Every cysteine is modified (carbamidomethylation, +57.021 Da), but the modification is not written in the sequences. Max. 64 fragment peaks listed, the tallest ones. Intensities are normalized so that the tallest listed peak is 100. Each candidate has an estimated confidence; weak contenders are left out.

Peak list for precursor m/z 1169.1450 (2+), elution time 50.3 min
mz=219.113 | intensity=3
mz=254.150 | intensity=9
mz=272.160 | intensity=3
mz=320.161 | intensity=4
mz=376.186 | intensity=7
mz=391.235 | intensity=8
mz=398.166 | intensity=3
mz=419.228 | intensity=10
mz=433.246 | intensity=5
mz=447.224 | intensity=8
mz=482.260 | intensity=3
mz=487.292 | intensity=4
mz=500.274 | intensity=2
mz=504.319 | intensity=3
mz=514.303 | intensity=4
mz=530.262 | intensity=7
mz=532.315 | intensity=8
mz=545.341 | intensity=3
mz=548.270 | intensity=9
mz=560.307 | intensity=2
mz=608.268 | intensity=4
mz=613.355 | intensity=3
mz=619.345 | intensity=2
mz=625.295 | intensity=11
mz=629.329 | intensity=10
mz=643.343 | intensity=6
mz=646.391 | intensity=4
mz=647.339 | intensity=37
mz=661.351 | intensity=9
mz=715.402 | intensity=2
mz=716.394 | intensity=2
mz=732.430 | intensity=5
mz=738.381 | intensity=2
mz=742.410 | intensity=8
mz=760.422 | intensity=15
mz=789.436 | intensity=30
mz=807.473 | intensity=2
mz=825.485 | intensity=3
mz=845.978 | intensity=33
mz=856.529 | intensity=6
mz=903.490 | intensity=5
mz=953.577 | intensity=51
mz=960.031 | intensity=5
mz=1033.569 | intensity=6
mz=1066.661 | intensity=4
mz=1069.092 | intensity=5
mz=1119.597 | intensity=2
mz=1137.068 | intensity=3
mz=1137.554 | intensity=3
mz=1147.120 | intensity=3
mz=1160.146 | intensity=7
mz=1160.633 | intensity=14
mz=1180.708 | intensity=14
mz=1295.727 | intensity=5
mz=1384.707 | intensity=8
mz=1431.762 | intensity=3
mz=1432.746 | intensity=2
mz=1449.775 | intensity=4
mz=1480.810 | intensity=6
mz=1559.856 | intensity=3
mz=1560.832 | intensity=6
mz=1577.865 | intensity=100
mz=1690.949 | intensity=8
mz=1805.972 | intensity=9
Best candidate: VTAFLDIPGQDNLPPLTRLEK
Confidence: 99%
Mass error: +0.6 ppm | Backbone bonds with an ion: 15 of 20 | Measured neutral mass: 2336.275 Da
Peak assignments:
m/z 1577.865: y14
m/z 953.577: y8
m/z 647.339: b6
m/z 845.978: y15(2+)
m/z 789.436: y14(2+)
m/z 760.422: b7
m/z 1180.708: y10
m/z 1160.633: precursor-NH3(2+)
m/z 625.295: internal PGQDNL
m/z 419.228: b4
m/z 629.329: b6-H2O
m/z 254.150: b3-H2O
m/z 1805.972: y16
m/z 532.315: b5
m/z 742.410: b7-H2O
m/z 391.235: a4
m/z 447.224: internal AFLD
m/z 1384.707: b13
m/z 1690.949: y15
m/z 1160.146: precursor-H2O(2+)
m/z 376.186: internal FLD
m/z 1480.810: y13
m/z 1033.569: y18(2+)
m/z 856.529: y7
m/z 1295.727: y11
m/z 1069.092: y19(2+)
m/z 732.430: a7
m/z 433.246: internal TAFL
m/z 960.031: y17(2+)
m/z 903.490: y16(2+)
m/z 646.391: y5
m/z 320.161: internal TAF
m/z 1066.661: y9
m/z 514.303: b5-H2O
m/z 272.160: b3
m/z 504.319: a5
m/z 398.166: internal PGQD
m/z 1559.856: y14-H2O
m/z 219.113: internal AF
m/z 545.341: y4
m/z 1119.597: y20(2+)
m/z 619.345: a6

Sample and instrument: Sample conditions: run type: standard. For these spectra the fragmentation method was HCD. Sample: chemically synthesised peptides.